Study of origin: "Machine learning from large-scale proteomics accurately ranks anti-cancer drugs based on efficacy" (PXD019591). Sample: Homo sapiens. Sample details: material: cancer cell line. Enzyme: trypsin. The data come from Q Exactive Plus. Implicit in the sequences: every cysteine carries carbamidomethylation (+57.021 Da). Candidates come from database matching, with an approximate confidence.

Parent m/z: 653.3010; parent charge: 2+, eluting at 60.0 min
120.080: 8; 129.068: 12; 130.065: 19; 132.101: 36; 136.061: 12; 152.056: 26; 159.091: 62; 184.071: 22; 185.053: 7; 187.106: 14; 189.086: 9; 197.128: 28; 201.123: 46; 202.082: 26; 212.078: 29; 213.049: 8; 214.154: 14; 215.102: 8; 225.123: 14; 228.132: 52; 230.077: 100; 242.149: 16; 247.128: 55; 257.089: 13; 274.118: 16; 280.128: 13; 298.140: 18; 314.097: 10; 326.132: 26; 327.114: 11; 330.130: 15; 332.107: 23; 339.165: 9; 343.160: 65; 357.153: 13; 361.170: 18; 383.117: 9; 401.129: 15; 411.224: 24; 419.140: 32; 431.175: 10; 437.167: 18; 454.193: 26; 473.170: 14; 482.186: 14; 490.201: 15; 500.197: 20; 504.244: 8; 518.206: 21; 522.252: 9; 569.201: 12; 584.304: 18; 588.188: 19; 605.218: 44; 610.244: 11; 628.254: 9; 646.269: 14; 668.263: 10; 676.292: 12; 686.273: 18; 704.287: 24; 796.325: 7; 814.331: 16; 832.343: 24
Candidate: WSTDDVQINDI
ID confidence: high, 99%
Modified residues: none; Molecular formula: C56H84N14O22; Theoretical neutral mass: 1304.5885 Da; Mass error: -0.8 ppm; Share of listed intensity explained: 38%; Backbone bonds with an ion: 7 of 10; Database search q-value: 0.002; Precursor neutral mass: 1304.587 Da; Cleavage: one end was not made by the enzyme; Stretches of unproven order: W1-S2, T3-D5
Fragment matches: y1 at 132.101, imm W at 159.091, y2 at 247.128, b2 at 274.118, TDD-H2O internal at 314.097, DDV internal at 330.130, TDD internal at 332.107, y3-H2O at 343.160, b3-H2O at 357.153, y3 at 361.170, STDD internal at 419.140, TDDV internal at 431.175, y5-H2O at 584.304, b5 at 605.218, a6 at 676.292, b6-H2O at 686.273, b6 at 704.287, b7-H2O at 814.331, b7 at 832.343